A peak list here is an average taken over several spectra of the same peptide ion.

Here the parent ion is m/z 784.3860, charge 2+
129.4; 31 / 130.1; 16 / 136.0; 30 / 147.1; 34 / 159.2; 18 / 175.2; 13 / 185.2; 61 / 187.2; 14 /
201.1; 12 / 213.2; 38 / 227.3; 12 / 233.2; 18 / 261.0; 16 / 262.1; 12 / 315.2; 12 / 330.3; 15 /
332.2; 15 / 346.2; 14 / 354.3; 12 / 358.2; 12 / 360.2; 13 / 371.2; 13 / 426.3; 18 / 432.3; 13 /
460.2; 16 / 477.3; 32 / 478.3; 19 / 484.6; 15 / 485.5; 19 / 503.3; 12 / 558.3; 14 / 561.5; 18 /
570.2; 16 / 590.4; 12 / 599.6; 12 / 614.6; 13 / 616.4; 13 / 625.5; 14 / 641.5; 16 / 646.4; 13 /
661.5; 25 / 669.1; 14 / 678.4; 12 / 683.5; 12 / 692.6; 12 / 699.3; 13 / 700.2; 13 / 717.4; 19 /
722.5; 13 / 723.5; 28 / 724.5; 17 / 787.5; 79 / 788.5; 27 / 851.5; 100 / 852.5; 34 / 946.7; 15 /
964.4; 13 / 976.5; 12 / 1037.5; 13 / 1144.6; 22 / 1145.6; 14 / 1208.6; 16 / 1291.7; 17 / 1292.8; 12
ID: VLFGGGWPEM(ox)LM(ox)AK 0.99
Modifications: oxidation on M10 and oxidation on M12; Molecular formula: C72H110N16O19S2; Monoisotopic mass: 1566.7575 Da; Stretches of unproven order: V1-L2, P8-M10, L11-A13
Fragment assignments:
129.4; 31 [?] / 130.1; 16 [y1-17] / 136.0; 30 [?] / 147.1; 34 [y1] / 159.2; 18 [immonium W] / 175.2; 13 [?] / 185.2; 61 [a2] / 187.2; 14 [?] /
201.1; 12 [?] / 213.2; 38 [b2] / 227.3; 12 [?] / 233.2; 18 [?] / 261.0; 16 [?] / 262.1; 12 [?] / 315.2; 12 [?] / 330.3; 15 [?] /
332.2; 15 [a3] / 346.2; 14 [?] / 354.3; 12 [?] / 358.2; 12 [?] / 360.2; 13 [b3] / 371.2; 13 [?] / 426.3; 18 [y7(2+)] / 432.3; 13 [?] /
460.2; 16 [y4-18] / 477.3; 32 [?] / 478.3; 19 [y4] / 484.6; 15 [?] / 485.5; 19 [?] / 503.3; 12 [a6] / 558.3; 14 [?] / 561.5; 18 [?] /
570.2; 16 [?] / 590.4; 12 [?] / 599.6; 12 [?] / 614.6; 13 [?] / 616.4; 13 [?] / 625.5; 14 [?] / 641.5; 16 [?] / 646.4; 13 [?] /
661.5; 25 [?] / 669.1; 14 [?] / 678.4; 12 [y12(2+)] / 683.5; 12 [?] / 692.6; 12 [?] / 699.3; 13 [?] / 700.2; 13 [?] / 717.4; 19 [b7] /
722.5; 13 [?] / 723.5; 28 [?] / 724.5; 17 [?] / 787.5; 79 [?] / 788.5; 27 [?] / 851.5; 100 [y7] / 852.5; 34 [y7 isotope] / 946.7; 15 [?] /
964.4; 13 [?] / 976.5; 12 [?] / 1037.5; 13 [y8] / 1144.6; 22 [?] / 1145.6; 14 [?] / 1208.6; 16 [y11] / 1291.7; 17 [?] / 1292.8; 12 [?]

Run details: The sample was obtained from Zea mays. The peptide ions were fragmented by HCD. Fragment masses are of low resolution, good to about 0.5 m/z.